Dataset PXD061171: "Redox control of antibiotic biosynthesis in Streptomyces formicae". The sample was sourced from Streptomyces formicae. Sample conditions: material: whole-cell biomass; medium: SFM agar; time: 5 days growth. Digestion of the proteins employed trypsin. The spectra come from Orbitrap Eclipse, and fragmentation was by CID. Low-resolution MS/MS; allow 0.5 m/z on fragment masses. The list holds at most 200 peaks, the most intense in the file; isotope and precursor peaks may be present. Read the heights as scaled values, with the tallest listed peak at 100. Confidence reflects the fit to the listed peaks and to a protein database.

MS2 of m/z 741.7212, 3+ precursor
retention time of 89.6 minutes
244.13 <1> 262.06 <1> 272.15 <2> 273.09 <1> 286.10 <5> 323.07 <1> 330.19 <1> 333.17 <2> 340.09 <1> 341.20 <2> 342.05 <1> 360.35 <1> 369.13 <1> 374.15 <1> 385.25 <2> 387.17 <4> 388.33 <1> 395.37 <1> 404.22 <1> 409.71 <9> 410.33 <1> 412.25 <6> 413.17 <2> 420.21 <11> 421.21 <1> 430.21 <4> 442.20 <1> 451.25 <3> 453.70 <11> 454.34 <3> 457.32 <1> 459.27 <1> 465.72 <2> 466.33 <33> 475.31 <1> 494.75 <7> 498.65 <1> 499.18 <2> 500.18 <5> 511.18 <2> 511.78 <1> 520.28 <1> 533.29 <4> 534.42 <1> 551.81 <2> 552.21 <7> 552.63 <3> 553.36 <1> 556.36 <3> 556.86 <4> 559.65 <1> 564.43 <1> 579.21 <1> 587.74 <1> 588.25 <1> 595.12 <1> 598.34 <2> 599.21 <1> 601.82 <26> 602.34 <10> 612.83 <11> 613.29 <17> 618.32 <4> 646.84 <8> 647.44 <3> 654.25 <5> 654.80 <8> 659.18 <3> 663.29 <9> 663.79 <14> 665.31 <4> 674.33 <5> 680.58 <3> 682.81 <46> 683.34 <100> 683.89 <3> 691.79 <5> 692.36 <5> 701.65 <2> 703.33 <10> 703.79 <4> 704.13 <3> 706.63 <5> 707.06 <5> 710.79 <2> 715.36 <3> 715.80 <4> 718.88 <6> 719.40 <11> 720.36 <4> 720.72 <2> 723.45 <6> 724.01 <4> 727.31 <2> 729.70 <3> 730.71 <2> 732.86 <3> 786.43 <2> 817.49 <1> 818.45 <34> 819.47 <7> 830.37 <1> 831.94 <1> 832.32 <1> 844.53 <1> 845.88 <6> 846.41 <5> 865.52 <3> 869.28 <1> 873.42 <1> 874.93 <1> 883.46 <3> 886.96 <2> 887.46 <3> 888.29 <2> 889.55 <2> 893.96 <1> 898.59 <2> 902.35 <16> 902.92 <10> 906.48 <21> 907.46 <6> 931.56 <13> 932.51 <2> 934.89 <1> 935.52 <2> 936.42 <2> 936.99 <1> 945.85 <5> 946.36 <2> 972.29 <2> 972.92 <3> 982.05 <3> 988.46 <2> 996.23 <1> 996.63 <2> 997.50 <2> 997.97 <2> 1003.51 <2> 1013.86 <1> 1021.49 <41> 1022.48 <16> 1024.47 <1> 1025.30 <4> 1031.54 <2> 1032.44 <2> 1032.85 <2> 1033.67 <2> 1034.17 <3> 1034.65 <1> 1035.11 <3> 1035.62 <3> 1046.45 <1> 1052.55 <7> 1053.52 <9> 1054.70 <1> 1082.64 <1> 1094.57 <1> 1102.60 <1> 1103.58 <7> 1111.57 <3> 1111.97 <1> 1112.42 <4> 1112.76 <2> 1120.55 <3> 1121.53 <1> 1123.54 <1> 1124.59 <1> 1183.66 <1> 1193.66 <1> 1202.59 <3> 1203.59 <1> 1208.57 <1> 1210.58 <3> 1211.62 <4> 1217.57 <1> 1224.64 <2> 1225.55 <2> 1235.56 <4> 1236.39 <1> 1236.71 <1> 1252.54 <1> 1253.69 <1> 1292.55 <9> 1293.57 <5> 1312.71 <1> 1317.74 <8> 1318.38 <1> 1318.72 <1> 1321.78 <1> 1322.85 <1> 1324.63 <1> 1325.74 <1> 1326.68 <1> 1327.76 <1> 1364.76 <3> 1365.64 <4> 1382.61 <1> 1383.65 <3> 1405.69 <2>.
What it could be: {"(tmtpro)-GDELVIGDVDPEFLSASR": "near certain"}
Elemental formula: C91[13C]7H156N22[15N]2O34
Theoretical neutral mass: 2222.1391 Da
Mass error: +1.2 ppm
Matched intensity: 38%
Bond coverage: 10 of 17
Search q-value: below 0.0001
Precursor neutral mass: 2222.142 Da
Order not shown by the fragments: G1-L4, P11-F13, A16-R18
Peak assignments: 333.17 (y_3), 409.71 (b_5^2), 420.21 (y_4), 421.21 (y_4 M+1), 453.70 (y_8^2), 466.33 (b_6^2), 533.29 (y_5), 534.42 (y_5 M+1), 601.82 (b_9^2), 618.32 (y_11^2), 646.84 (y_12^2), 663.29 (y_6-17), 703.33 (y_13^2), 719.40 (b_4), 720.36 (b_4 M+1), 818.45 (b_5), 819.47 (b_5 M+1), 902.35 (b_14^2), 906.48 (y_8), 907.46 (y_8 M+1), 931.56 (b_6), 932.51 (b_6 M+1), 1021.49 (y_9), 1022.48 (y_9 M+1), 1103.58 (b_8), 1120.55 (y_10), 1121.53 (y_10 M+1), 1202.59 (b_9), 1203.59 (b_9 M+1), 1235.56 (y_11), 1236.39 (y_11 M+1), 1292.55 (y_12), 1293.57 (y_12 M+1), 1317.74 (b_10)